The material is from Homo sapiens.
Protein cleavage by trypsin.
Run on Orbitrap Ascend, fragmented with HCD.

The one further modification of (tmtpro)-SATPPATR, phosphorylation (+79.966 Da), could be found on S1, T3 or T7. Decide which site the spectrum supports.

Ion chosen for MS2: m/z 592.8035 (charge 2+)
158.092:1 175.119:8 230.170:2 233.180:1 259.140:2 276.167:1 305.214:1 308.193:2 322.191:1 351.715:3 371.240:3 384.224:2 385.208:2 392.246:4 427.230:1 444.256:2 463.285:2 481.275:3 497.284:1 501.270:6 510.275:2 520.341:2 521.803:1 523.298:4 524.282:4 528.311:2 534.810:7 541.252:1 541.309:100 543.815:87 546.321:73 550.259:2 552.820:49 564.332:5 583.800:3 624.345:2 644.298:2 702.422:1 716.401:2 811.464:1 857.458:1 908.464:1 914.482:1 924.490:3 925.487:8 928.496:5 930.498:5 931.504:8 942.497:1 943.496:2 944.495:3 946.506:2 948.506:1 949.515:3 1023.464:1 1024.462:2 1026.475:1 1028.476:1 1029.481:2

So it is T3: (tmtpro)-SAT(ph)PPATR. Placement on T3 fits b1 at 392.246 and b2 at 463.285; placement on S1 does not. What is seen for y4 at 444.256, y5 at 541.309 and b3 at 644.298 fits T3 and does not fit T7.

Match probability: 99%
Peak identities:
y1	175.119
y2	276.167
y4	444.256
y5	541.309
b1	392.246
b2	463.285
b3	644.298
y1-17	158.092
y2-17	259.140
y4-17	427.230
y5-18	523.298
y5-17	524.282
y6-98	624.345
b3-98	546.321
b6-98	811.464
p-98^2+	543.815
p-18^2+	583.800
cleaved tag	305.214